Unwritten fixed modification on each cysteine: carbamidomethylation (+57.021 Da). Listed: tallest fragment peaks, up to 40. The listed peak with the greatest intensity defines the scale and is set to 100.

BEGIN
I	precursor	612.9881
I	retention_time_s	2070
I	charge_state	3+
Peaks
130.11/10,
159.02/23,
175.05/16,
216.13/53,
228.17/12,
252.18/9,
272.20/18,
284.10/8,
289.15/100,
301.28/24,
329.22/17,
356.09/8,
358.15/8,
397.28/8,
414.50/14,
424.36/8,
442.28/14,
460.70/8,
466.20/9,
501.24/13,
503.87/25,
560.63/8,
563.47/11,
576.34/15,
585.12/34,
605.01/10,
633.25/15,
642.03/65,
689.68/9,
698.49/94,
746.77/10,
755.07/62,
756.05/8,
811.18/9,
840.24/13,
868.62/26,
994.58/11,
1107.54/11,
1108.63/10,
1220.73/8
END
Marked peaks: y1 +R (175.05), y2 +N (289.15), y4 +PD (501.24), y9++ (585.12), y10++ +N (642.03), y11++ +L (698.49), y11+++ (466.20), y12++ +L (755.07), y12+++ (503.87), y14++ +GL (840.24), y14+++ (560.63), y15++ +G (868.62), b2 +TG (159.02), b3 +G (216.13), b4 +L (329.22), b5 +L (442.28), y2-NH3 (272.20), y10-NH3++ or y10-H2O++ (633.25)
Interpretation: TGGLLLNHCITRPDNR
Confidence in the match: firm, 99%
Alternative assignments: none found
Formula: C76H129N27O24S | Theoretical neutral mass: 1835.9424 Da | Mass error: +0.0 ppm | Intensity explained: 73% | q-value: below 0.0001 | Protein: Cyclopropane fatty-acyl-phospholipid synthase (MSMEI_6119, I7FML1) | Residues: 303-318 | Protein's organism: Mycolicibacterium smegmatis | Neutral mass: 1835.942 Da | Order not shown by the fragments: H8-R12, P13-D14

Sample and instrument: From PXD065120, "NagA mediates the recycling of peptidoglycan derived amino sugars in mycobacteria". Sample species: Mycolicibacterium smegmatis. Protein digestion was performed with trypsin. Acquisition was done on Orbitrap Fusion. Fragment masses are of low resolution, good to about 0.5 m/z.